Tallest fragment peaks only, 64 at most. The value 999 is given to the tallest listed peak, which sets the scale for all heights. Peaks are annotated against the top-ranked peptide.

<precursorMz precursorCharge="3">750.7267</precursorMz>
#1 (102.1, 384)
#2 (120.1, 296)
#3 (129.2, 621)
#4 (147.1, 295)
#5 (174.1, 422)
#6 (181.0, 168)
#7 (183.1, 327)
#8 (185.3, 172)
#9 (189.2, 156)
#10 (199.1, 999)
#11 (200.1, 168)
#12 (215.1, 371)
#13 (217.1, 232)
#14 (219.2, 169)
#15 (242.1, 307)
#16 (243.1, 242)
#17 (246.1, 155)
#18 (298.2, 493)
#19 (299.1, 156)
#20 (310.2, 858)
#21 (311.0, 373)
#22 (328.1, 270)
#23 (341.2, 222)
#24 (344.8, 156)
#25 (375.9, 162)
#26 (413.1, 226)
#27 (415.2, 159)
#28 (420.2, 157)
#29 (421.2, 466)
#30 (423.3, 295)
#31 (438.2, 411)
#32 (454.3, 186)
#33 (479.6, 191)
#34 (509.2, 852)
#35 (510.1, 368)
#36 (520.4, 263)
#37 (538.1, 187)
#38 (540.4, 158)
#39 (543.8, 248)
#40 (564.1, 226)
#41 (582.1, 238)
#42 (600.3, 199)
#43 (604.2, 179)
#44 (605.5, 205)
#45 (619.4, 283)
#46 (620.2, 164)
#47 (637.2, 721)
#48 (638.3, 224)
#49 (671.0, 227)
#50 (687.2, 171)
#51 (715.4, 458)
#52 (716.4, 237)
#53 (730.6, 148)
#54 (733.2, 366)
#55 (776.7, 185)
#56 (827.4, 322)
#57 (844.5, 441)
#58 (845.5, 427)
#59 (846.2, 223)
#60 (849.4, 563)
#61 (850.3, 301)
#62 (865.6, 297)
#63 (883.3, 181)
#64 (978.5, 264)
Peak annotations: y1 +K at 147.1, y2 +Y at 310.2, y3 +Q at 438.2, y4 +A at 509.2, y5 +Q at 637.2, y7 +VL at 849.4, y8 +E at 978.5, b2 +ES at 217.1, b4 +VP at 413.1, b8 at 883.3, y3-H2O at 420.2, imm. F at 120.1, y4 isotope at 510.1, y5 isotope at 638.3, y7 isotope at 850.3
Best match: ESVPIKDNFELEVLQAQYK 99%
Modifications: none; Formula: C102H160N24O33; Monoisotopic mass: 2249.1580 Da; Precursor error: +0.1 ppm; Cleavages seen: 10 of 18; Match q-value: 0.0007

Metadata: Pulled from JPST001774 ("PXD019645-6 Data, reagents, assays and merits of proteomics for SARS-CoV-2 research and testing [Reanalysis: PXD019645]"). The peptides result from digestion with trypsin. Acquired on Orbitrap Fusion Lumos. Fragment tolerance: 0.5 m/z.